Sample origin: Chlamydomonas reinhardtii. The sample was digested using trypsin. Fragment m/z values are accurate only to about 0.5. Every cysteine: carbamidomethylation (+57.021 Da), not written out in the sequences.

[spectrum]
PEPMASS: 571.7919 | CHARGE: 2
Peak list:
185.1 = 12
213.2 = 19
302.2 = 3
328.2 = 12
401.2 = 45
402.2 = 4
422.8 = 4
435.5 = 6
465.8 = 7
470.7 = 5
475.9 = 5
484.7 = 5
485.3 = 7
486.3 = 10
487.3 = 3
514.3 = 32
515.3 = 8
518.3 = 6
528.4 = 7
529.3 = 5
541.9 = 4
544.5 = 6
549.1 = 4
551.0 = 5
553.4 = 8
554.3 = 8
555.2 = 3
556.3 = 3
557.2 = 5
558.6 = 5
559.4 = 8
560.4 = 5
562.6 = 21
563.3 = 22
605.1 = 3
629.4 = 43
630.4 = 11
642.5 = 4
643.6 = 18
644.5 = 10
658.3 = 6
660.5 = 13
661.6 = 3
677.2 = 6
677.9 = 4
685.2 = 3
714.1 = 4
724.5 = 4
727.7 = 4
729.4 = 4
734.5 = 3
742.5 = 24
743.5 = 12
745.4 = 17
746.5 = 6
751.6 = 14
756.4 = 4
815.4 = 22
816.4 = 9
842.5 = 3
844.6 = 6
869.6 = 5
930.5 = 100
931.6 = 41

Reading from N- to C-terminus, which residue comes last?
Residue: arginine (R).

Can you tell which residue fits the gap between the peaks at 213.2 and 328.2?
Delta = 115.0; match: aspartate (D) (residue mass 115.0).

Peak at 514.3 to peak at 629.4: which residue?
Subtraction gives 115.1, which matches the residue mass of aspartate (D) (115.0).

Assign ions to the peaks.
401.2 is y3 +PER; 514.3 is y4 +L; 629.4 is y5 +D; 815.4 is y6 +W; 930.5 is y7 +D; 213.2 is b2 +LV; 328.2 is b3 +D; 742.5 is b6 +WDL; 185.1 is a2; 486.3 is a4; 402.2 is y3 iso1; 630.4 is y5 iso1; 743.5 is b6 iso1; 816.4 is y6 iso1; 931.6 is y7 iso1

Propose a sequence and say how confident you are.
- LVDWDLPER	99%

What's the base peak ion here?
Ion y7 is the peak at m/z 930.5: the last 7 residues (DWDLPER), charge 1+.

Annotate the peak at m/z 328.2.
m/z 328.2: b3, the first 3 residues (LVD), charge 1+.

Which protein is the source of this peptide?
Glycosyltransferase family 92 protein (CHLRE_06g258250v5, A0A2K3DMH2), residues 303 to 311; the same sequence is also encoded elsewhere (other genes: 1).